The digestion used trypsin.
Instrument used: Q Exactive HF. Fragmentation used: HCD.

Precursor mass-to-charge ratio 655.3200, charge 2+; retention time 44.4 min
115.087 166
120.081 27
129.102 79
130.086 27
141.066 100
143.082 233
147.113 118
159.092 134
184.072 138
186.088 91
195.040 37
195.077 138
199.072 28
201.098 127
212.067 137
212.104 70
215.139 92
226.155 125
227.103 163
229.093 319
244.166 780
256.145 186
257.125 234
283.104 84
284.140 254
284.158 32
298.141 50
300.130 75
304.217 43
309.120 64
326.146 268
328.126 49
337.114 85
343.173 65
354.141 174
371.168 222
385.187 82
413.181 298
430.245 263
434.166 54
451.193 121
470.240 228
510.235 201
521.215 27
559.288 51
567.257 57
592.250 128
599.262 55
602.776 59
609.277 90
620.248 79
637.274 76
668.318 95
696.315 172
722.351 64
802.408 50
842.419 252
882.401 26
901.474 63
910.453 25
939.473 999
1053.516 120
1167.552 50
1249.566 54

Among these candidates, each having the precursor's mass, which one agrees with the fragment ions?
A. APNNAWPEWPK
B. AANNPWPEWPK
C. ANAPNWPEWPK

Choice B (AANNPWPEWPK). Compare the matched b and y ions: 5 for A, 12 for B and 8 for C.

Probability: 99%
Fragment annotation: y1 (147.113), y2 (244.166), y3 (430.245), y4 (559.288), y6 (842.419), y7 (939.473), y7(2+) (470.240), y8 (1053.516), y9 (1167.552), b2 (143.082), b3 (257.125), b4 (371.168), y1-H2O (129.102), y1-NH3 (130.086), y2-H2O (226.155), b4-NH3 (354.141), b5-NH3 (451.193), b6-NH3 (637.274), a2 (115.087), a4 (343.173), internal AN (186.088), internal NN-CO (201.098), internal NP (212.104), internal PE (227.103), internal NN (229.093), internal PW-CO (256.145), internal PW (284.140), internal ANN (300.130), internal NNP (326.146), internal WPE (413.181), internal PWPE (510.235), internal WPEW (599.262), internal PWPEW (696.315), imm. W (159.092)